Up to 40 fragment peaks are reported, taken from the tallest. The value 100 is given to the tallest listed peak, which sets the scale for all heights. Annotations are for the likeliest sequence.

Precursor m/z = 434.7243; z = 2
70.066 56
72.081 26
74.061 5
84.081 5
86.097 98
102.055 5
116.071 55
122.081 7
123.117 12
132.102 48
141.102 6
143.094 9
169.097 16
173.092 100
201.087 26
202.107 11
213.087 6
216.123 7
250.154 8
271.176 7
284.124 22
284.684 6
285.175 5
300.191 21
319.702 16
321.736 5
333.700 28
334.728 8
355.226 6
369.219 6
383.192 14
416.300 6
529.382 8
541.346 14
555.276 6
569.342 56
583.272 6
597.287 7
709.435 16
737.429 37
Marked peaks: y1 at 116.071 | y2 at 173.092 | y6 at 555.276 | b2 at 201.087 | b6 at 597.287 | int. PD at 213.087 | int. PDA at 284.124 | int. PDAV at 383.192 | imm(P) at 70.066 | imm(V) at 72.081 | imm(L/I) at 86.097 | imm(E) at 102.055
Matches:
* AELPDAVGP: 0.98
PTMs: none
Calculated monoisotopic mass: 867.4338 Da
Explained intensity: 52%
Backbone bonds with an ion: 5 of 8
Protein match: KH domain-containing RNA-binding protein QKI (QKI, Q96PU8)
Measured neutral mass: 867.434 Da

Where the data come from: Sample origin: Homo sapiens. The sample: strain: HMy2.C1R transfected with HLA-B*40:02; material: B lymphoblastoid cells; extract: HLA class I-bound peptides (W6/32 immunoaffinity, acid elution). No protease was added before measurement. The peptide ions were fragmented by HCD; the mass spectrometer was Q Exactive.